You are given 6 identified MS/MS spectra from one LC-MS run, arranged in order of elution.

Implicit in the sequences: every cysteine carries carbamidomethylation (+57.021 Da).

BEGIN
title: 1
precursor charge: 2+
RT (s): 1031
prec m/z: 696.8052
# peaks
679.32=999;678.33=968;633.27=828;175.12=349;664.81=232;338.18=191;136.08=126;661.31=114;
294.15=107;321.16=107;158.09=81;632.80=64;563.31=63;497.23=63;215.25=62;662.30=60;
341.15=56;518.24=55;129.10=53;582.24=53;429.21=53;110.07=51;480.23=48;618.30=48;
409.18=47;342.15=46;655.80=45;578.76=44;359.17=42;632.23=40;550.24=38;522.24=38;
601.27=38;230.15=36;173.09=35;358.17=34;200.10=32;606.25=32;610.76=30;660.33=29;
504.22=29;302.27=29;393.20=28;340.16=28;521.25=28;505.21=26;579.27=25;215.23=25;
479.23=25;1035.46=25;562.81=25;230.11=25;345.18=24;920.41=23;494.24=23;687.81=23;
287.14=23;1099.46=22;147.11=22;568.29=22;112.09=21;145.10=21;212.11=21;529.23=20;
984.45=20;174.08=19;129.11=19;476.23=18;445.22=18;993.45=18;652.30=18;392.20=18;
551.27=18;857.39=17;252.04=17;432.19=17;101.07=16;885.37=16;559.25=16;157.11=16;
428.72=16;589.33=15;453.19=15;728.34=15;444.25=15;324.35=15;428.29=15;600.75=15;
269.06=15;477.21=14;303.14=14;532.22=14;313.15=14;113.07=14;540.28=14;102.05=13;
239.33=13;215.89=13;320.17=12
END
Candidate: TAYHQM[Oxidation]HVDM[Oxidation]K
Match probability: 90%
PTMs: oxidation on M6 and oxidation on M10 | Mass error: -0.3 ppm
Identified fragments:
147.11: y1
294.15: y2
409.18: y3
920.41: y7
529.23: y8++
610.76: y9++
173.09: b2
601.27: b5
885.37: b7
984.45: b8
1099.46: b9
550.24: b9++
129.10: y1-H2O
230.15: y2-CH4SO
345.18: y3-CH4SO
444.25: y4-CH4SO
728.34: y6-CH4SO
497.23: y8-CH4SO++
578.76: y9-CH4SO++
1035.46: b9-CH4SO
145.10: a2
664.81: precursor-CH4SO++
687.81: precursor-H2O++
101.07: Q immonium
110.07: H immonium
136.08: Y immonium

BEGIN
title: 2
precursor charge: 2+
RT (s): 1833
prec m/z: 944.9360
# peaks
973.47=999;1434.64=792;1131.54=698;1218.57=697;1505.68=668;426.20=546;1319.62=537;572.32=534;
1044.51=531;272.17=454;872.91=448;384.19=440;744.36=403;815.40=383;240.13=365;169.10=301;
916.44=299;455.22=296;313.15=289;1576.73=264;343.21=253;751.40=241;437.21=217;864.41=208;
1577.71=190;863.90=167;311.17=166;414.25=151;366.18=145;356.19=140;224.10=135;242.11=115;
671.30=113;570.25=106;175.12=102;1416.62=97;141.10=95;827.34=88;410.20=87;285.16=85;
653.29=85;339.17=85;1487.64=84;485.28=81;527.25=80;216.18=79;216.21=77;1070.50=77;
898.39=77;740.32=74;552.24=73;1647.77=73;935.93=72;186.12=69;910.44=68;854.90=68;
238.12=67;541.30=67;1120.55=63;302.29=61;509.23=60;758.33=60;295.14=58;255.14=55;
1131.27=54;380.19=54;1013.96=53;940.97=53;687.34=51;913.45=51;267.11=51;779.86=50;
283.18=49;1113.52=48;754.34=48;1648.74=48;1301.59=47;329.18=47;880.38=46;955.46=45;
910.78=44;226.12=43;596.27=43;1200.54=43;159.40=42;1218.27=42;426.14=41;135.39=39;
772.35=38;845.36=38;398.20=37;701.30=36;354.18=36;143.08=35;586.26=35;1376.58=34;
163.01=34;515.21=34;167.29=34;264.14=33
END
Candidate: GSPAAADTSSAGTAGDSAAAPR
Match probability: 99%
PTMs: none | Mass error: +0.8 ppm
Identified fragments:
175.12: y1
272.17: y2
343.21: y3
414.25: y4
485.28: y5
572.32: y6
687.34: y7
744.36: y8
815.40: y9
916.44: y10
973.47: y11
1044.51: y12
1131.54: y13
1218.57: y14
1319.62: y15
1434.64: y16
1505.68: y17
1576.73: y18
1647.77: y19
872.91: y20++
242.11: b3
313.15: b4
384.19: b5
455.22: b6
570.25: b7
671.30: b8
758.33: b9
845.36: b10
255.14: y2-NH3
955.46: y11-H2O
1113.52: y13-H2O
779.86: y18-H2O++
863.90: y20-H2O++
224.10: b3-H2O
295.14: b4-H2O
366.18: b5-H2O
437.21: b6-H2O
552.24: b7-H2O
653.29: b8-H2O
740.32: b9-H2O
898.39: b11-H2O
285.16: a4
356.19: a5
935.93: precursor-H2O++
141.10: int(PA-CO)
143.08: int(AA)
169.10: int(PA)
240.13: int(PAA)
311.17: int(PAAA)
426.20: int(PAAAD)

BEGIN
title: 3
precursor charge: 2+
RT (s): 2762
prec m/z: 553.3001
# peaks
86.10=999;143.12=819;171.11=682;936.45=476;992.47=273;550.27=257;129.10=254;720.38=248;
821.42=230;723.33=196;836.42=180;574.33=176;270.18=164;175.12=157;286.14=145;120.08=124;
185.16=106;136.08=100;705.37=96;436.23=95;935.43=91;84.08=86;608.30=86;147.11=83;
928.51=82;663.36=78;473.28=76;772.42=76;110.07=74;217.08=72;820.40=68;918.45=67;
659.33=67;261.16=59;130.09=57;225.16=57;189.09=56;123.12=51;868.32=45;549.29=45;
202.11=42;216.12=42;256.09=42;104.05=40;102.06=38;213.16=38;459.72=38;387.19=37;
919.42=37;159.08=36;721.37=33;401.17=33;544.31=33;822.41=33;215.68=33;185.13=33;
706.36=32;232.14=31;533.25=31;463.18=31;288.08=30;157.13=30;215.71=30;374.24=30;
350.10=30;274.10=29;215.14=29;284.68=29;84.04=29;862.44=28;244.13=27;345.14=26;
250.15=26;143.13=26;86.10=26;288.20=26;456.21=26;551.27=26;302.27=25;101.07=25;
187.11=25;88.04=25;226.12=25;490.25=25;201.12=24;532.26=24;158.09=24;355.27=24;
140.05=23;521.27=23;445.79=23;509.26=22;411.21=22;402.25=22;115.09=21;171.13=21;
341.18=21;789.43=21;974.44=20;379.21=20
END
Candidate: IGVIDSM[Oxidation]LNK
Match probability: 99%
PTMs: oxidation on M7 | Mass error: +0.7 ppm
Identified fragments:
147.11: y1
261.16: y2
374.24: y3
521.27: y4
608.30: y5
723.33: y6
836.42: y7
171.11: b2
270.18: b3
129.10: y1-H2O
130.09: y1-NH3
244.13: y2-NH3
544.31: y5-CH4SO
659.33: y6-CH4SO
772.42: y7-CH4SO
928.51: y9-CH4SO
143.12: a2
350.10: int(DSM[Oxidation])
463.18: int(IDSM[Oxidation])
84.08: K-NH3 immonium
86.10: L/I immonium
88.04: D immonium
104.05: M immonium

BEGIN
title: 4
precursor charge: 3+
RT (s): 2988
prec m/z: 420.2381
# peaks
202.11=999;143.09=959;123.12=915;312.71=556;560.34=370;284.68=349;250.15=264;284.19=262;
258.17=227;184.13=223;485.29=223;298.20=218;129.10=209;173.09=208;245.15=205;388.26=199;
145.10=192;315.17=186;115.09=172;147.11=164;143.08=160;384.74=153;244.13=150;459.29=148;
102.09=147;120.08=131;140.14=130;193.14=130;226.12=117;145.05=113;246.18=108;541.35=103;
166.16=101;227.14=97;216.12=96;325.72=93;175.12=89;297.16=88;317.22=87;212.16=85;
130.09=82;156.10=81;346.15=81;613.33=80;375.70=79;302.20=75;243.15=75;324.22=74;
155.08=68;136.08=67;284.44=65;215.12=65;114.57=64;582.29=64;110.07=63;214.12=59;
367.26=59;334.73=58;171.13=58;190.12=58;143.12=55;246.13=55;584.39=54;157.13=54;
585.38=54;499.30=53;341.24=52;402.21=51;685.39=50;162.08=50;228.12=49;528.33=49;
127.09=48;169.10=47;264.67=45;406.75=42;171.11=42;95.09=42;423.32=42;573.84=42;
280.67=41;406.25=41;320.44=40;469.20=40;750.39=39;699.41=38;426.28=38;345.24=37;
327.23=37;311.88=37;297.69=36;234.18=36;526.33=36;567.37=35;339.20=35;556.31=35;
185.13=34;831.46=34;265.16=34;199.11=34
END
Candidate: AATALDGVTAAAVK
Match probability: 99%
PTMs: none | Mass error: -0.3 ppm
Identified fragments:
147.11: y1
246.18: y2
317.22: y3
388.26: y4
459.29: y5
560.34: y6
280.67: y6++
831.46: y9
143.08: b2
244.13: b3
315.17: b4
129.10: y1-H2O
130.09: y1-NH3
699.41: y8-NH3
226.12: b3-H2O
297.16: b4-H2O
582.29: b7-H2O
115.09: a2

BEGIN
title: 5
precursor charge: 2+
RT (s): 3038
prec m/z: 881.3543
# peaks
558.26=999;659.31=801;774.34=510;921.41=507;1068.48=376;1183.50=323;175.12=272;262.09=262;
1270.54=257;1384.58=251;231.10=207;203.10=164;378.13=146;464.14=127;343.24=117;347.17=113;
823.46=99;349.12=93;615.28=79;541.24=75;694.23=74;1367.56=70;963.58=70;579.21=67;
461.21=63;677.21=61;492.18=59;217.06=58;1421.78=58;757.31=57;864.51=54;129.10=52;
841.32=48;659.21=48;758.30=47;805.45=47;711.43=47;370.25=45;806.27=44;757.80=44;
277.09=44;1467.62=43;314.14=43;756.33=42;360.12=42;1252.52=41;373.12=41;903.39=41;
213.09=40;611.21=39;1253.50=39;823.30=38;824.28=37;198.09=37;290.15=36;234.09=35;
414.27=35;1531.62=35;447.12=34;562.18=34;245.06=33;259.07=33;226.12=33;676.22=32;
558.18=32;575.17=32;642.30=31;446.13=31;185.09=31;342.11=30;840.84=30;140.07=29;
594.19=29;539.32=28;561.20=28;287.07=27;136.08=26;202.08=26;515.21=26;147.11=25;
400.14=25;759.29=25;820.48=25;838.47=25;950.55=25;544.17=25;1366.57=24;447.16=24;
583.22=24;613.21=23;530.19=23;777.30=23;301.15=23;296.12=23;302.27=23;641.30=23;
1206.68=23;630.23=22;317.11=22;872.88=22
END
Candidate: TEM[Oxidation]NSDFFDTPNGDR
Match probability: 99%
PTMs: oxidation on M3 | Mass error: -0.4 ppm
Identified fragments:
175.12: y1
290.15: y2
347.17: y3
461.21: y4
558.26: y5
659.31: y6
774.34: y7
921.41: y8
1068.48: y9
1183.50: y10
1270.54: y11
1384.58: y12
1531.62: y13
231.10: b2
378.13: b3
492.18: b4
579.21: b5
694.23: b6
541.24: y5-NH3
641.30: y6-H2O
756.33: y7-H2O
757.31: y7-NH3
903.39: y8-H2O
1252.52: y11-H2O
1253.50: y11-NH3
1366.57: y12-H2O
1367.56: y12-NH3
1467.62: y13-CH4SO
757.80: y13-NH3++
213.09: b2-H2O
314.14: b3-CH4SO
360.12: b3-H2O
515.21: b5-CH4SO
561.20: b5-H2O
562.18: b5-NH3
676.22: b6-H2O
677.21: b6-NH3
823.30: b7-H2O
824.28: b7-NH3
203.10: a2
202.08: int(NS)
234.09: int(M[Oxidation]N-CO)
259.07: int(EM[Oxidation]-H2O)
262.09: int(M[Oxidation]N)
277.09: int(EM[Oxidation])
317.11: int(NSD)
349.12: int(M[Oxidation]NS)
758.30: y13-NH3++ 13C

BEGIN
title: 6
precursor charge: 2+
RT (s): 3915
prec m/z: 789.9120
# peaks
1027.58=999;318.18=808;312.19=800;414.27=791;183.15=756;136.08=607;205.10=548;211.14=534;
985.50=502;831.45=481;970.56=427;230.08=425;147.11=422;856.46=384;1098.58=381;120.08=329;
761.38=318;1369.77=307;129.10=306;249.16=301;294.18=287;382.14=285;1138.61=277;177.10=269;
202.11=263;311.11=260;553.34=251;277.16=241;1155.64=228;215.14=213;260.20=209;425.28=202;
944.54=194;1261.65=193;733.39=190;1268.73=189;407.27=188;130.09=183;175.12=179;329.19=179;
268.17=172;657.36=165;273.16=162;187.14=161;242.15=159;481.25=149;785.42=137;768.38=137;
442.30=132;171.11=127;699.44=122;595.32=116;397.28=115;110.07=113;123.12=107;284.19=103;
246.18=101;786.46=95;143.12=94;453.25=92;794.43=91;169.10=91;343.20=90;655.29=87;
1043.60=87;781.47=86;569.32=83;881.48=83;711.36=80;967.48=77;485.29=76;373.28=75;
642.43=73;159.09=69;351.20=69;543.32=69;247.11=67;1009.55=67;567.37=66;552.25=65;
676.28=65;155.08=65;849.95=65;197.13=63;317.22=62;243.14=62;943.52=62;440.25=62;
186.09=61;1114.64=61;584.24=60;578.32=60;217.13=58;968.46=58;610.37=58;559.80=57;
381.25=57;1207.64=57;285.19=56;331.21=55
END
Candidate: GFLYLEAQNEPAVK
Match probability: 99%
PTMs: none | Mass error: +0.3 ppm
Identified fragments:
147.11: y1
246.18: y2
317.22: y3
414.27: y4
543.32: y5
657.36: y6
785.42: y7
856.46: y8
985.50: y9
1098.58: y10
1261.65: y11
205.10: b2
318.18: b3
481.25: b4
129.10: y1-H2O
130.09: y1-NH3
967.48: y9-H2O
177.10: a2
453.25: a4
268.17: int(PAV)
120.08: F immonium
136.08: Y immonium
Probably co-isolated: YM[Oxidation]AVAVQGGGGPFAVLPYNKPGR [z=3] - y1 175.12, b2 311.11, y3 329.19, b3 382.14, b5 552.25, y7 831.45, y8 944.54, y9 1043.60, y10 1114.64

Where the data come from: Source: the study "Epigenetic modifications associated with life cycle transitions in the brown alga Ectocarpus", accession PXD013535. Sample species: Ectocarpus siliculosus. The study surveys histone post-translational modifications in the brown alga Ectocarpus by mass spectrometry of gel-purified histones. It combines this census with ChIP-seq and RNA-seq of sporophyte and gametophyte generations to relate histone marks to generation-biased gene expression. The deposited runs are identification runs. Sample details: strain: Ec32; material: histones from isolated nuclei; extract: acid-extracted histones, SDS-PAGE gel band, protease digest. Digestion: trypsin. MS2 spectra: HCD, acquired on Q Exactive HF-X.